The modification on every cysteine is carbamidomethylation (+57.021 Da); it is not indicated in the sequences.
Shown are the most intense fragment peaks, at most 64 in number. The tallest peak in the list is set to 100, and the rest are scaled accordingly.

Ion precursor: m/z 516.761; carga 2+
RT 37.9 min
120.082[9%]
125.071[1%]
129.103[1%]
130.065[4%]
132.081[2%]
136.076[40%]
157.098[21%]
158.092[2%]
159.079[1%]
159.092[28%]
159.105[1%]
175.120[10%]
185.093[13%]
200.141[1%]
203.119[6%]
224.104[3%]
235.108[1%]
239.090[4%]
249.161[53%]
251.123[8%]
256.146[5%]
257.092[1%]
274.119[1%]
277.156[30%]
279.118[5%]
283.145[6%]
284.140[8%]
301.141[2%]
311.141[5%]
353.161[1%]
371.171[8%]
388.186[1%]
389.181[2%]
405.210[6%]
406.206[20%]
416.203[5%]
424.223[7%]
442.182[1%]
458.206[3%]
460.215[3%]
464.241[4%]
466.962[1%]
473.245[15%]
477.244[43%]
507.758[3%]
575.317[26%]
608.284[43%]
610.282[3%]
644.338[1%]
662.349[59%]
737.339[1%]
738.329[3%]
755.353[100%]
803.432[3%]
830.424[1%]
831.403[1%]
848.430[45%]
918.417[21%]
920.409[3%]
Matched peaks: 175.120 -> y1, 405.210 -> y3, 575.317 -> y5, 662.349 -> y6, 848.430 -> y7, 473.245 -> y8(2+), 185.093 -> b2, 371.171 -> b3, 458.206 -> b4, 158.092 -> y1-NH3, 388.186 -> y3-NH3, 644.338 -> y6-H2O, 830.424 -> y7-H2O, 831.403 -> y7-NH3, 416.203 -> y7-NH3(2+), 464.241 -> y8-H2O(2+), 353.161 -> b3-H2O, 157.098 -> a2, 507.758 -> p-H2O(2+), 159.092 -> imm(W)
Top candidate: SPWSGITER
Est. probability: 0.99
Other possibilities: n/a
Mods: none; Molecular formula: C45H69N13O15; Matched intensity: 36%; Measured neutral mass: 1031.507 Da; Stretches of unproven order: G5-I6, T7-E8

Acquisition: organism=Homo sapiens. Fragmentation type: HCD.